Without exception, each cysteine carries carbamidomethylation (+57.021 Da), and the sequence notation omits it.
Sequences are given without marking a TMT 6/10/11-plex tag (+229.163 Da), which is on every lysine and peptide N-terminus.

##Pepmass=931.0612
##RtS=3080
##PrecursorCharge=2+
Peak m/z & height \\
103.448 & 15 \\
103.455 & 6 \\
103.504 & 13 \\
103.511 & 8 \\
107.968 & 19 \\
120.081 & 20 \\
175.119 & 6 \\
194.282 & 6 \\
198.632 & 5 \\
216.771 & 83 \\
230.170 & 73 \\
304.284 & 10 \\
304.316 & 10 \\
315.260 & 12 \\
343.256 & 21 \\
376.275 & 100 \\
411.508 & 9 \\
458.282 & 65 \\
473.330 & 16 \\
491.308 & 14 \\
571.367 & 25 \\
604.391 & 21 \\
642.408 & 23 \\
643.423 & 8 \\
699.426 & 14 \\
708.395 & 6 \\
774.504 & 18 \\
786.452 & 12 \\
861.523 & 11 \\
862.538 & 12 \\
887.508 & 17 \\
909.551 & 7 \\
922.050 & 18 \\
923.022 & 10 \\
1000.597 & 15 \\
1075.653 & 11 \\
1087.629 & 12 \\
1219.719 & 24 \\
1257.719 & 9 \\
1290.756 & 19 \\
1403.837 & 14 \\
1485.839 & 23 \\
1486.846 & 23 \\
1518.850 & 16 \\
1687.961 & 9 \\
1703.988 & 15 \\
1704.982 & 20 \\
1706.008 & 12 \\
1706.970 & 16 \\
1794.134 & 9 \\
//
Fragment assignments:
* 376.275 = y1 +K
* 491.308 = y2 +D
* 604.391 = y3 +L
* 774.504 = y5 +GI
* 861.523 = y6 +S
* 1075.653 = y8 +TL
* 1219.719 = y10 +GS
* 1290.756 = y11 +A
* 1403.837 = y12 +L
* 1518.850 = y13 +D
* 343.256 = b1 +I
* 458.282 = b2 +D
* 571.367 = b3 +L
* 642.408 = b4 +A
* 699.426 = b5 +G
* 786.452 = b6 +S
* 887.508 = b7 +T
* 1000.597 = b8 +L
* 1087.629 = b9 +S
* 1257.719 = b11 +GI
* 1485.839 = b13 +LD
* 315.260 = a1
* 922.050 = precursor-H2O^2+
* 230.170 = cleaved tag
* 1486.846 = b13 isotope
Assignment: IDLAGSTLSGILDK
Confidence in the match: 99%
Calculated monoisotopic mass: 1860.0974 Da | Explained intensity: 63% | Backbone bonds with an ion: 12 of 13 | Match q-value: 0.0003 | Neutral mass: 1860.108 Da | Order not shown by the fragments: G10-I11

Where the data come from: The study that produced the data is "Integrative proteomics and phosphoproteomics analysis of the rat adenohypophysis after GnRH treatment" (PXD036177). Taxonomy: Rattus norvegicus. Recorded for this sample: material: adenohypophysis; multiplexed conditions: negative control and GnRH (gonadorelin) treated. Enzyme: trypsin. Instrument and fragmentation method: Q Exactive HF, HCD.